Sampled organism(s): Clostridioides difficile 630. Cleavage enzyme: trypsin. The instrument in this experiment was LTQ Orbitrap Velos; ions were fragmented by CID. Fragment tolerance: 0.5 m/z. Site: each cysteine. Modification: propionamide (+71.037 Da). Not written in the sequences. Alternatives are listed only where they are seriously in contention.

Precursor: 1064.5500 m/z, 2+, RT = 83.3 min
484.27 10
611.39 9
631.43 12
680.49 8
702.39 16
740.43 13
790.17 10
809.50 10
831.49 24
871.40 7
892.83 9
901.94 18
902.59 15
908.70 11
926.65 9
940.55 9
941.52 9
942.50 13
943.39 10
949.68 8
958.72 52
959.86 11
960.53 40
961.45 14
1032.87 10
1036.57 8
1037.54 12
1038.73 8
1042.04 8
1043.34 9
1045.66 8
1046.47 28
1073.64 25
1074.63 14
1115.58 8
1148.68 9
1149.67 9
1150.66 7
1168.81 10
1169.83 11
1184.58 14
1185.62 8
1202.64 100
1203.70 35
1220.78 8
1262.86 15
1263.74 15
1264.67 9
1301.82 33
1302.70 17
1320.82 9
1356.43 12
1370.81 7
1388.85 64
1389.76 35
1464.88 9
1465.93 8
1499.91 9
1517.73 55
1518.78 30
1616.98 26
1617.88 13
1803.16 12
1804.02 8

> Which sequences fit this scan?
VLIGEVESVEIEEAFAHEK
Reliability: high

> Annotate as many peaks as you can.
y4 484.27, b6 611.39, y5 631.43, y6 702.39, b7 740.43, b8-H2O 809.50, y7 831.49, y16++ 901.94, b9-H2O 908.70, b9 926.65, y8-H2O 942.50, y8-H2O isotope 943.39, y17++ 958.72, y8 960.53, y8 isotope 961.45, b10-H2O 1037.54, b10-H2O isotope 1038.73, y9 1073.64, y9 isotope 1074.63, b11 1168.81, y10-H2O 1184.58, y10 1202.64, y10 isotope 1203.70, y11 1301.82, y11 isotope 1302.70, y12-H2O 1370.81, y12 1388.85, y12 isotope 1389.76, y13 1517.73, y13 isotope 1518.78, y14 1616.98, y14 isotope 1617.88, y16 1803.16, y16 isotope 1804.02

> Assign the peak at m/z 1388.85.
That peak, m/z 1388.85, is y12: the last 12 residues (SVEIEEAFAHEK), charge 1+.

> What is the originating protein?
Aldehyde-alcohol dehydrogenase (adhE1, Q184F6), residues 321 to 339.

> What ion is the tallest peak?
At m/z 1202.64: y10, corresponding to the last 10 residues (EIEEAFAHEK), charge 1+.